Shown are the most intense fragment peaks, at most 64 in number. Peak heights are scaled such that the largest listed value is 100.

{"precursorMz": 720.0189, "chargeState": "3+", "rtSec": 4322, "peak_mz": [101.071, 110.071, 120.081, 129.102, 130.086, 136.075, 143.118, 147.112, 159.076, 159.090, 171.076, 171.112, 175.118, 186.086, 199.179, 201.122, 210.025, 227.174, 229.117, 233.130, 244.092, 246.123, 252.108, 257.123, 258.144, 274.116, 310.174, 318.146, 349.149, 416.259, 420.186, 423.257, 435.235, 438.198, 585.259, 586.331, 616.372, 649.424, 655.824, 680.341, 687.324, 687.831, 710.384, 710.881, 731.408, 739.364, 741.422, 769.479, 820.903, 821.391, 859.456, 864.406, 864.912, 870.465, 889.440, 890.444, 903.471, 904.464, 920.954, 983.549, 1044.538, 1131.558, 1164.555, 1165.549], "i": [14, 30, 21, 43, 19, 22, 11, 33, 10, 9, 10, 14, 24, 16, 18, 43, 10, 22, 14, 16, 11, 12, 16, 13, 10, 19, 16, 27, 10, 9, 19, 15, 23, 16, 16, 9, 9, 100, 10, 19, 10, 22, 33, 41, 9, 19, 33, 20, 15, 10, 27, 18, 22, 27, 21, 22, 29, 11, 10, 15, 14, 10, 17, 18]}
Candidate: VAM[Oxidation]ISYSTGTSGQGADVDKVR
Estimated probability: 0.99
Modified residues: oxidation on M3 | Molecular formula: C89H148N26O34S | Cleavages seen: 11 of 20 | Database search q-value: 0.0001 | Protein: Phosphate acetyltransferase (pta, Q9KT08) | Protein positions: 585-605 | Protein's organism: Vibrio cholerae | Stretches of unproven order: V1-A2, S7-T10, G12-Q13, G14-A15, V17-V20
Fragment ions:
101.071 → imm(Q)
136.075 → imm(Y)
143.118 → a_2
171.112 → b_2
175.118 → y_1
318.146 → b_3
616.372 → y_5
687.324 → y_14-NH3++
731.408 → y_6
739.364 → y_15++
820.903 → y_16++
859.456 → y_8
864.406 → y_17++
864.912 → y_17++ M+1
920.954 → y_18++
1044.538 → y_10
1131.558 → y_11

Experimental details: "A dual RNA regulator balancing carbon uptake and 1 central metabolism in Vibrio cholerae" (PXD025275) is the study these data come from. Sample organism: Vibrio cholerae O1 biovar El Tor str. N16961. Sample conditions: material: cell lysate immunoprecipitate; genotype: wild type with empty vector control; treatment: anti-FLAG pull-down; medium: LB; time: mid-log phase. Peptides were produced with trypsin as the protease. Data were collected with HCD fragmentation on Q Exactive Plus.